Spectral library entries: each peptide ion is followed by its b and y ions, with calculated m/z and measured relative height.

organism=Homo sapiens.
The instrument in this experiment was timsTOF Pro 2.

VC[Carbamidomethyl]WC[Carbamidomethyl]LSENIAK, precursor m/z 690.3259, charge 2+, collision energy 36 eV
574.320 (Intensität 90) = y5
661.352 (Intensität 80) = y6
774.436 (Intensität 100) = y7
934.466 (Intensität 87) = y8
1120.546 (Intensität 33) = y9

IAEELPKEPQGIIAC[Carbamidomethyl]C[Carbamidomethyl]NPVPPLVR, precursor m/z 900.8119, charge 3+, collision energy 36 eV
274.187 (Intensität 13) = y2
314.171 (Intensität 15) = b3
443.214 (Intensität 25) = b4
446.274 (Intensität 29) = y8 2+
484.324 (Intensität 7) = y4
526.289 (Intensität 45) = y9 2+
556.298 (Intensität 14) = b5
581.377 (Intensität 99) = y5
596.814 (Intensität 27) = b11 2+
606.305 (Intensität 52) = y10 2+
641.823 (Intensität 30) = y11 2+
653.350 (Intensität 100) = b6
653.356 (Intensität 23) = b12 2+
680.445 (Intensität 36) = y6
698.365 (Intensität 13) = y12 2+
709.898 (Intensität 13) = b13 2+
745.417 (Intensität 42) = b14 2+
777.498 (Intensität 41) = y7
825.432 (Intensität 38) = b15 2+
891.541 (Intensität 15) = y8
910.488 (Intensität 12) = b8
1051.572 (Intensität 16) = y9
1060.529 (Intensität 15) = b19 2+
1073.069 (Intensität 36) = y19 2+
1192.621 (Intensität 23) = b11
1211.602 (Intensität 17) = y10
1282.640 (Intensität 6) = y11
1305.705 (Intensität 7) = b12
1565.829 (Intensität 6) = y14

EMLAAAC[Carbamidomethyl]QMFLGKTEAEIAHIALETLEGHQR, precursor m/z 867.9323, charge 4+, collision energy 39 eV
261.090 (Intensität 43) = b2
374.174 (Intensität 28) = b3
445.212 (Intensität 35) = b4
497.258 (Intensität 37) = y4
516.249 (Intensität 82) = b5
587.286 (Intensität 24) = b6
626.300 (Intensität 26) = y5
633.844 (Intensität 12) = y11 2+
794.434 (Intensität 16) = y14 2+
840.432 (Intensität 15) = y7
969.475 (Intensität 12) = y8
1009.519 (Intensität 85) = y18 2+
1033.491 (Intensität 100) = b19 2+
1082.559 (Intensität 35) = y9
1153.596 (Intensität 12) = y10
1158.619 (Intensität 20) = y21 2+
1403.739 (Intensität 16) = y12

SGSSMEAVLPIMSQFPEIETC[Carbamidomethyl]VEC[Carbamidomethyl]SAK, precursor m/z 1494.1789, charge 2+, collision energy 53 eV
650.245 (Intensität 17) = b7
749.313 (Intensität 43) = b8
862.398 (Intensität 75) = b9
1072.534 (Intensität 17) = b11
1083.445 (Intensität 40) = y9
1203.575 (Intensität 100) = b12
1418.665 (Intensität 40) = b14
1422.624 (Intensität 93) = y12
1565.734 (Intensität 33) = b15

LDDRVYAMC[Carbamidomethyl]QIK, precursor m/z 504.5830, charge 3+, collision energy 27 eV
388.255 (Intensität 11) = y3
500.246 (Intensität 100) = b4
548.286 (Intensität 46) = y4
584.802 (Intensität 26) = y9 2+
599.315 (Intensität 40) = b5
642.315 (Intensität 43) = y10 2+
679.327 (Intensität 46) = y5
699.829 (Intensität 75) = y11 2+
750.364 (Intensität 54) = y6
762.378 (Intensität 27) = b6
833.415 (Intensität 42) = b7
964.456 (Intensität 12) = b8
1252.545 (Intensität 24) = b10

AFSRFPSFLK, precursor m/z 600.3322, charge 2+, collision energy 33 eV
260.197 (Intensität 28) = y2
462.246 (Intensität 52) = b4
494.297 (Intensität 96) = y4
591.350 (Intensität 32) = y5
609.314 (Intensität 64) = b5
706.367 (Intensität 16) = b6
738.419 (Intensität 63) = y6
793.399 (Intensität 13) = b7
940.468 (Intensität 100) = b8
981.552 (Intensität 55) = y8
1053.552 (Intensität 52) = b9

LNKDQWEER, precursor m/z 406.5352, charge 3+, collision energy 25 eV
304.162 (Intensität 100) = y2
433.204 (Intensität 90) = y3
495.736 (Intensität 88) = y7 2+
599.315 (Intensität 44) = b5
619.283 (Intensität 88) = y4
747.342 (Intensität 52) = y5
862.369 (Intensität 84) = y6

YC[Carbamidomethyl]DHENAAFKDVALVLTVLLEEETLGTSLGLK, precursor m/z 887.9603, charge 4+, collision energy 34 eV
317.218 (Intensität 90) = y3
517.334 (Intensität 100) = y5
618.382 (Intensität 17) = y6
675.404 (Intensität 84) = y7
788.488 (Intensität 17) = y8
867.401 (Intensität 64) = b15 2+
889.535 (Intensität 34) = y9
1147.620 (Intensität 36) = y11
1201.607 (Intensität 19) = b21 2+
1276.663 (Intensität 17) = y12

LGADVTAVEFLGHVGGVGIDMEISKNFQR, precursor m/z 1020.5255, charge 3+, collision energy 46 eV
357.177 (Intensität 79) = b4
456.245 (Intensität 12) = b5
511.275 (Intensität 46) = y8 2+
564.289 (Intensität 29) = y4
576.795 (Intensität 62) = y9 2+
628.330 (Intensität 22) = b7
634.309 (Intensität 15) = y10 2+
727.398 (Intensität 70) = b8
779.416 (Intensität 35) = y6
811.930 (Intensität 26) = b17 2+
856.441 (Intensität 40) = b9
972.491 (Intensität 11) = y18 2+
1003.509 (Intensität 31) = b10
1020.017 (Intensität 58) = b21 2+
1021.543 (Intensität 39) = y8
1029.033 (Intensität 43) = y19 2+
1102.568 (Intensität 74) = y20 2+
1152.583 (Intensität 25) = y9
1167.089 (Intensität 52) = y21 2+
1216.623 (Intensität 40) = y22 2+
1252.142 (Intensität 53) = y23 2+
1302.666 (Intensität 100) = y24 2+
1310.674 (Intensität 12) = b13
1409.713 (Intensität 82) = y26 2+
1523.785 (Intensität 25) = b16

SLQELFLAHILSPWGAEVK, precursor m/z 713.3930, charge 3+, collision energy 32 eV
201.123 (Intensität 30) = b2
329.182 (Intensität 29) = b3
393.711 (Intensität 79) = y7 2+
437.227 (Intensität 60) = y8 2+
446.261 (Intensität 15) = y4
458.225 (Intensität 73) = b4
503.282 (Intensität 40) = y5
571.309 (Intensität 15) = b5
618.840 (Intensität 80) = y11 2+
633.366 (Intensität 68) = b11 2+
654.359 (Intensität 31) = y12 2+
689.362 (Intensität 45) = y6
710.901 (Intensität 36) = y13 2+
718.377 (Intensität 38) = b6
784.435 (Intensität 100) = y14 2+
786.414 (Intensität 69) = y7
840.977 (Intensität 29) = y15 2+
873.446 (Intensität 64) = y8
905.499 (Intensität 93) = y16 2+
969.528 (Intensität 98) = y17 2+
986.531 (Intensität 57) = y9
1099.615 (Intensität 12) = y10
1152.641 (Intensität 13) = b10
1236.674 (Intensität 24) = y11
1307.711 (Intensität 12) = y12
1420.795 (Intensität 26) = y13

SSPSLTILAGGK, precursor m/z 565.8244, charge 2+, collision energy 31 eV
261.156 (Intensität 93) = y3
445.277 (Intensität 32) = y5
558.361 (Intensität 38) = y6
659.409 (Intensität 53) = y7
772.493 (Intensität 82) = y8
859.525 (Intensität 100) = y9

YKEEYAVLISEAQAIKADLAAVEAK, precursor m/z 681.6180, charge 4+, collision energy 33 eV
699.901 (Intensität 83) = y14 2+
701.419 (Intensität 46) = y7
713.314 (Intensität 83) = b5
784.351 (Intensität 90) = b6
807.938 (Intensität 100) = y16 2+
883.420 (Intensität 23) = b7
1015.578 (Intensität 44) = y10

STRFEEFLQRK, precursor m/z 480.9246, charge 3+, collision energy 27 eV
272.682 (Intensität 39) = y4 2+
303.214 (Intensität 48) = y2
345.188 (Intensität 100) = b3
431.272 (Intensität 36) = y3
492.257 (Intensität 46) = b4
544.357 (Intensität 93) = y4
621.299 (Intensität 23) = b5
647.831 (Intensität 20) = b10 2+
691.425 (Intensität 13) = y5
750.342 (Intensität 34) = b6
820.468 (Intensität 50) = y6
897.410 (Intensität 26) = b7